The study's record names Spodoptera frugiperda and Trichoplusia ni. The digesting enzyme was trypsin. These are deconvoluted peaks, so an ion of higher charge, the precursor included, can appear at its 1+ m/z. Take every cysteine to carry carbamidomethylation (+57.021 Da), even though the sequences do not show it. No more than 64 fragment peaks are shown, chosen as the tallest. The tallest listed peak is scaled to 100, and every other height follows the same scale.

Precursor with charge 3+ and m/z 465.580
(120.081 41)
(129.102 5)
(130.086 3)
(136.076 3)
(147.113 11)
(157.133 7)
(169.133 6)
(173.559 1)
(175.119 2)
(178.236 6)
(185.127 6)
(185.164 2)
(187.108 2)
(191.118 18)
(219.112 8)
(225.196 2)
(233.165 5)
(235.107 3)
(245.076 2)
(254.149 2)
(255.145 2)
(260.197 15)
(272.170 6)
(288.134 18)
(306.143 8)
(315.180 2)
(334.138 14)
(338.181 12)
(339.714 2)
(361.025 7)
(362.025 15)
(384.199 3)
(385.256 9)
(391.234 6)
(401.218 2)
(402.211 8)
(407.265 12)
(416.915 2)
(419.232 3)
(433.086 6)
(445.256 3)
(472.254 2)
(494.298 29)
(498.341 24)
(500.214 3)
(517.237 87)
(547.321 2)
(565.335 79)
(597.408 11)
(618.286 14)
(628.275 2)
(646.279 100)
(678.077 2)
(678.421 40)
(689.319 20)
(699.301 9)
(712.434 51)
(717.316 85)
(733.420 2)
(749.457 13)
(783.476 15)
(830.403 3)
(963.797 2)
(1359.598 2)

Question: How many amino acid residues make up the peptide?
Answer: Number of residues: 13.

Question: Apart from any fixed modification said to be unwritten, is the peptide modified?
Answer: No modification to report.

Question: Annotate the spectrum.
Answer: 147.113 y1 +K; 260.197 y2 +I; 407.265 y3 +F; 494.298 y4 +S; 565.335 y5 +A; 678.421 y6 +L; 339.714 y6++; 749.457 y7 +A; 315.180 b3 +RSA; 402.211 b4 +S; 517.237 b5 +D; 646.279 b6 +E; 717.316 b7 +A; 830.403 b8 +L; 129.102 y1-H2O; 130.086 y1-NH3; 547.321 y5-H2O; 384.199 b4-H2O; 500.214 b5-NH3; 628.275 b6-H2O; 699.301 b7-H2O; 618.286 a6; 689.319 a7; 157.133 int(AL-CO); 185.127 int(AL); 235.107 int(SF); 245.076 int(DE); 288.134 int(ASF-H2O); 306.143 int(ASF); 419.232 int(LASF); 120.081 F immonium

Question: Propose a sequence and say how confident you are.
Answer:
1) RSASDEALASFIK (99%)

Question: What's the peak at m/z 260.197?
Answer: Assignment for m/z 260.197: y2, i.e. the last 2 residues (IK), charge 1+.

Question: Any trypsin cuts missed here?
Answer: missed=1; after R1.

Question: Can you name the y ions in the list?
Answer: y1, y2, y3, y4, y5, y6 and y7.

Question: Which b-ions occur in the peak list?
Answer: b3, b4, b5, b6, b7 and b8.